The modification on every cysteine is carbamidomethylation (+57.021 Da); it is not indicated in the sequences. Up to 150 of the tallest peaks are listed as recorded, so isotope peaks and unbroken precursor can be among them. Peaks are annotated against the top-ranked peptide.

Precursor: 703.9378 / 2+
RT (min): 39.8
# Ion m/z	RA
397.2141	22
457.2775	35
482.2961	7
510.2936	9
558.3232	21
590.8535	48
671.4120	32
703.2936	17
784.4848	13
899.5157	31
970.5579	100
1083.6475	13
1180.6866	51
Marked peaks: 457.28 is y4+, 558.32 is y5+ +T, 671.41 is y6+ +I, 784.48 is y7+ +I, 899.52 is y8+ +D, 970.56 is y9+ +A, 1083.65 is y10+ +I, 1180.69 is y11+ +P, 590.85 is y11++, 510.29 is int(PIADI)
Proposed peptide: LLPIADIITPNVK
Match confidence: high
Next best: -
Modifications: none | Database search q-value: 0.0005

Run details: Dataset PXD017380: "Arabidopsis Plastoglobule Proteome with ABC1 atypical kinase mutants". organism=Arabidopsis thaliana. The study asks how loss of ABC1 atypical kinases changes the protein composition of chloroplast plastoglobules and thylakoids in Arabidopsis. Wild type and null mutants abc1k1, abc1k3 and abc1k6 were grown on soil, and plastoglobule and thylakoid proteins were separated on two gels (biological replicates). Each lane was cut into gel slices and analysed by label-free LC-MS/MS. Proteolysis: trypsin. Acquired on Q Exactive.